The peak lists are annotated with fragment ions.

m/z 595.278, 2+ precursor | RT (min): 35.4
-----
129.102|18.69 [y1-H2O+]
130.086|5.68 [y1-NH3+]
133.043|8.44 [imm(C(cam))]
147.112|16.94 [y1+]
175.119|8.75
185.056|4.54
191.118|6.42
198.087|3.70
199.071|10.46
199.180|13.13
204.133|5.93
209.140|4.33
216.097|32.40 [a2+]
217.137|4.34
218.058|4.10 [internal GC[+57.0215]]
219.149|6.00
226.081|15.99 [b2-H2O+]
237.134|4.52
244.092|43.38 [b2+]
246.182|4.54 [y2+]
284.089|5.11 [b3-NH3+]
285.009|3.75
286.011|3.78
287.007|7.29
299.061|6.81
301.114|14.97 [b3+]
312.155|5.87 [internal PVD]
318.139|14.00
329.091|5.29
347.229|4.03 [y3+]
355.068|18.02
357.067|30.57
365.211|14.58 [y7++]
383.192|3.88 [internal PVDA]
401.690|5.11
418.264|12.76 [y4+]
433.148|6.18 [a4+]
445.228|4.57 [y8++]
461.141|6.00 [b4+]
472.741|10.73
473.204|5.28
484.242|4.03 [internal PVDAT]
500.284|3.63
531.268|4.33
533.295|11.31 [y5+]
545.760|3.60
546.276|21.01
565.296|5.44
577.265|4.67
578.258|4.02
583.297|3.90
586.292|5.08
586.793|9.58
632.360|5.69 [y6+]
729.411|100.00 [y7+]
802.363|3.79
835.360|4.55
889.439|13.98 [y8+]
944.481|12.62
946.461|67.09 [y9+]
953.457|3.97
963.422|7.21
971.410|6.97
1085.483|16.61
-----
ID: NEGC[+57.0215]PVDATVK - near certain, 99%
Modifications: carbamidomethylation on C4 | Calculated monoisotopic mass: 1188.5445 Da | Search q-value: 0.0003 | Measured neutral mass: 1188.541 Da

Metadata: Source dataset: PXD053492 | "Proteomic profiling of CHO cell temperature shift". The sample comes from Cricetulus griseus. Conditions of this sample: strain: CHO-K1 (monoclonal antibody producing); material: cells; medium: SFM-II; treatment: temperature shift to 31 °C. The digesting enzyme was trypsin. Fragment spectra were generated by HCD and measured on Orbitrap Eclipse.